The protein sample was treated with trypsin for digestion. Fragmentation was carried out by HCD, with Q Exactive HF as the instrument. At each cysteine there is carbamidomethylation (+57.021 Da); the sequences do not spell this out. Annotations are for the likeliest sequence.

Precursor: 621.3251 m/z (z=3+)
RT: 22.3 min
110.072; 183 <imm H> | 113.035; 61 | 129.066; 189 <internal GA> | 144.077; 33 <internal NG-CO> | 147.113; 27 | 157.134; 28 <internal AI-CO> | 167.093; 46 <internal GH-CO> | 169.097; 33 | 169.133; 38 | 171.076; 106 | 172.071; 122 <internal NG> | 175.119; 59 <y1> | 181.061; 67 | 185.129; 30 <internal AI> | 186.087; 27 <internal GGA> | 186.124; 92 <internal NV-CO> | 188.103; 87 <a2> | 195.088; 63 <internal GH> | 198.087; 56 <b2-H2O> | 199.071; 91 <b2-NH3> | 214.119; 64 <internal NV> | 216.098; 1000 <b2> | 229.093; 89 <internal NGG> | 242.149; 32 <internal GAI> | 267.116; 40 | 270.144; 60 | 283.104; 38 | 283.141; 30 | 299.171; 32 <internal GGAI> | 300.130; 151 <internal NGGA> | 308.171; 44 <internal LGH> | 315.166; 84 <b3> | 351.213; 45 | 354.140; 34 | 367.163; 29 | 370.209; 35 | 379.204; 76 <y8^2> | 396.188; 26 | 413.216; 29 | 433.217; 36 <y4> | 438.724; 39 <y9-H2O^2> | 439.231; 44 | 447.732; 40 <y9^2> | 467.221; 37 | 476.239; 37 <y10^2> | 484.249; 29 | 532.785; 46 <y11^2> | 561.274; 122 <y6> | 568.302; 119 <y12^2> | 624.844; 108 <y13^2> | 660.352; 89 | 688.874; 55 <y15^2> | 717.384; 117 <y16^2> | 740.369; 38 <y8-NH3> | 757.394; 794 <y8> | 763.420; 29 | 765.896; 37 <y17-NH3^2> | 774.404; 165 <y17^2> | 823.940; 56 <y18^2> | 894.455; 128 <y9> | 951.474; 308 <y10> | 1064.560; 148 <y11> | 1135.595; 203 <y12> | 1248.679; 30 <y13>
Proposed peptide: TNVNGGAIALGHPVGASGNR (0.99)
Elemental formula: C77H128N28O26
Intensity explained: 85%
Neutral mass: 1860.953 Da